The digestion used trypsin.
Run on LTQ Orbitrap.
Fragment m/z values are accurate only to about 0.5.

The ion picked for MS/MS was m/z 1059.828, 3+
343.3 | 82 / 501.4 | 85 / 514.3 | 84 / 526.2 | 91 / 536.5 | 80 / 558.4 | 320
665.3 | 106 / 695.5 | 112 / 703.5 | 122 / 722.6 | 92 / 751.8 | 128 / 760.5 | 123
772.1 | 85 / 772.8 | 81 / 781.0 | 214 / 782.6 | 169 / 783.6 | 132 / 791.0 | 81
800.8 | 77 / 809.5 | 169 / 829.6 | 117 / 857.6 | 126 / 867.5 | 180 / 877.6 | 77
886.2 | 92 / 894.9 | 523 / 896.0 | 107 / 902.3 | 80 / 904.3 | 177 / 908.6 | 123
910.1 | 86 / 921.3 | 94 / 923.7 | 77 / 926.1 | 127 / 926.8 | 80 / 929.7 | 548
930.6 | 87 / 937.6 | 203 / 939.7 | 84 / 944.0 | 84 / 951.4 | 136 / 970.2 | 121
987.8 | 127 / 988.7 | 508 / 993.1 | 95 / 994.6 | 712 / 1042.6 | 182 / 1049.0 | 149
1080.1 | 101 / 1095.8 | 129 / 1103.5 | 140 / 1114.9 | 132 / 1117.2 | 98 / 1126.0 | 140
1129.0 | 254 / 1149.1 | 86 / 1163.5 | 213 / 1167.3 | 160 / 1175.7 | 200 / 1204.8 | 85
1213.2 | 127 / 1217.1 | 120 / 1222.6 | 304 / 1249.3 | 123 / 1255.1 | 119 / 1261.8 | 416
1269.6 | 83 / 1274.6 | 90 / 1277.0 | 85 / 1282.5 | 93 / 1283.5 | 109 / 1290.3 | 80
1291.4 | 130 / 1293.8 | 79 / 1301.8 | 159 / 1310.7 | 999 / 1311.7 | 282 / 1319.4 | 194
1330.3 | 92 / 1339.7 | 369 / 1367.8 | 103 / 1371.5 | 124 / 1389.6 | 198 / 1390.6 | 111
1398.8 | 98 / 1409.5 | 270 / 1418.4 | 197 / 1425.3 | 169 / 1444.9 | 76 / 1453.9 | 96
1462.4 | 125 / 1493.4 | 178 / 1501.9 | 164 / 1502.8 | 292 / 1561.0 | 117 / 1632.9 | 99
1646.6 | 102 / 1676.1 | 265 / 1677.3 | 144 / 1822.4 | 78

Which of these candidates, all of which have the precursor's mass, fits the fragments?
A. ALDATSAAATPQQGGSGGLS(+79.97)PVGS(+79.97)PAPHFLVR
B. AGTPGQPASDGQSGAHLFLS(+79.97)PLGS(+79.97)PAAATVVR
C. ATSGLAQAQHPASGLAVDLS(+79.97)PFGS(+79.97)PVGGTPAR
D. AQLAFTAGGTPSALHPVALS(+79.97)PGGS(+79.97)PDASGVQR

Final answer: C, ATSGLAQAQHPASGLAVDLS(+79.97)PFGS(+79.97)PVGGTPAR.

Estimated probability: 0.98
Peak annotations: 1310.7: b26++; 929.7: b20-H3PO4++; 558.4: y6; 1222.6: y12; 1409.5: b29-H2O++; 1676.1: b18; 1129.0: b23++; 781.0: b17++; 1175.7: y23++; 1389.6: y13; 1418.4: b29++; 1493.4: b31-H2O++; 1301.8: b26-H2O++; 1677.3: b18 iso1; 951.4: y18++; 1561.0: b17; 695.5: y13++; 1390.6: y13 iso1; 1367.8: b28++; 1080.1: b23-H3PO4++; 1330.3: b27-H2O++ or y26-H2O++; 722.6: b16-H2O++; 501.4: y5 or b6; 343.3: y3; 902.3: y18-H3PO4++; 1444.9: b16-NH3